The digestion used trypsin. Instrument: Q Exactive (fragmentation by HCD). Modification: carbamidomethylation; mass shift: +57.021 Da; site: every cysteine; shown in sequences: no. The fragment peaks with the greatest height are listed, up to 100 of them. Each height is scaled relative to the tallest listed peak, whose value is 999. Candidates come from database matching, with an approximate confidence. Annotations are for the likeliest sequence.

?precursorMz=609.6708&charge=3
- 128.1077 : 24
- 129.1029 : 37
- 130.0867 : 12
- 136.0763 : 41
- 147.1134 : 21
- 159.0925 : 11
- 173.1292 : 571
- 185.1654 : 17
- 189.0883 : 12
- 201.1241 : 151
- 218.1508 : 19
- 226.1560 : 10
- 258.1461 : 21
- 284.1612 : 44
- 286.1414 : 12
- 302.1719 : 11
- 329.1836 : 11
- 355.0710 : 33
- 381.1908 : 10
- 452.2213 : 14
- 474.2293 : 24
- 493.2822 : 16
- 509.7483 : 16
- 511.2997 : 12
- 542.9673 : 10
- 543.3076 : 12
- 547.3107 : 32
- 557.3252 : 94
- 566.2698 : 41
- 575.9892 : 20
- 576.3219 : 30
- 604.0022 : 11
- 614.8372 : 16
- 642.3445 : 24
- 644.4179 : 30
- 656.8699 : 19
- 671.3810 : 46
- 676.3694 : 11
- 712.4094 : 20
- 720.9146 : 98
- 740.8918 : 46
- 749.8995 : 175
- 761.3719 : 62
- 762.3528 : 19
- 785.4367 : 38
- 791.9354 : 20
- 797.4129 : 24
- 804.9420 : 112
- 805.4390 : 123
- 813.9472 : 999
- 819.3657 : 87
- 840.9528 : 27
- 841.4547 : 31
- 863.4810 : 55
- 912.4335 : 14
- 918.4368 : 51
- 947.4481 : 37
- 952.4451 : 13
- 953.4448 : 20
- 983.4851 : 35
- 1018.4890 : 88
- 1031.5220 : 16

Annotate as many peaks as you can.
147.11 = y1 +K | 644.42 = y5 | 557.33 = y9²⁺ | 614.84 = y10²⁺ +D | 671.38 = y11²⁺ +L | 720.91 = y12²⁺ +V | 785.44 = y13²⁺ +E | 813.95 = y14²⁺ +G | 542.97 = y14³⁺ | 863.48 = y15²⁺ +V | 575.99 = y15³⁺ | 201.12 = b2 +TV | 258.15 = b3 +G | 840.95 = b15²⁺ | 129.10 = y1-H2O | 130.09 = y1-NH3 | 804.94 = y14-H2O²⁺ | 805.44 = y14-NH3²⁺ | 173.13 = a2 | 604.00 = precursor-NH3³⁺ | 286.14 = internal-VGE | 576.32 = y15³⁺ iso1 | 841.45 = b15²⁺ iso1

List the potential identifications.
TVGEVLDRTPDRLVEK (secure, 99%)
Probable co-eluting peptide: GRPVTMYM(ox)PKDQVDSYSLEAK (4+, m/z 608.55): 218.15 = y2 | 511.30 = b5 | 547.31 = y5 | 642.34 = b6 | 797.41 = y7 | 912.43 = y8 | 952.45 = b8